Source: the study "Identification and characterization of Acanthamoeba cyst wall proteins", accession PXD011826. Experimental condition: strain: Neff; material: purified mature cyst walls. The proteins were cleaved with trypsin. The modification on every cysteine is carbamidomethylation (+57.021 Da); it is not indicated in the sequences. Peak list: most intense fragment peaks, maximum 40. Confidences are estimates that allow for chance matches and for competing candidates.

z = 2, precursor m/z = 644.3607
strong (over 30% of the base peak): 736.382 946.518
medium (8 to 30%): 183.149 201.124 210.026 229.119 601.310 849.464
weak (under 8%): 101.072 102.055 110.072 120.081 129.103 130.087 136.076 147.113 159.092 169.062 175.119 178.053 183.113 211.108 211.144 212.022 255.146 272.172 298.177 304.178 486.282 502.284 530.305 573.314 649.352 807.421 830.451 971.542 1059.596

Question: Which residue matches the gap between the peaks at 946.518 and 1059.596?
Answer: The spacing comes out at 113.078. That corresponds to leucine or isoleucine (L/I), residue mass 113.084.

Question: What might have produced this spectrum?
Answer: EVIPISFMVPR
ID confidence: 0.99
Other possibilities: none

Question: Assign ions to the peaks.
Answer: 102.055: a1; 120.081: immonium F; 175.119: y1; 183.149: internal-IP-CO; 201.124: a2; 211.108: b2-H2O; 211.144: internal-IP; 229.119: b2; 255.146: y2-NH3; 272.172: y2; 298.177: internal-PIS; 502.284: y4; 530.305: y9^2+; 649.352: y5; 736.382: y6; 849.464: y7; 946.518: y8; 1059.596: y9

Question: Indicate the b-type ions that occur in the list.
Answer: b2.

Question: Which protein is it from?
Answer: Coronin (ACA1_238390, L8GJQ2), residues 338 to 348.

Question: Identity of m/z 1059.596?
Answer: Assignment for m/z 1059.596: y9, i.e. the last 9 residues (IPISFMVPR), charge 1+.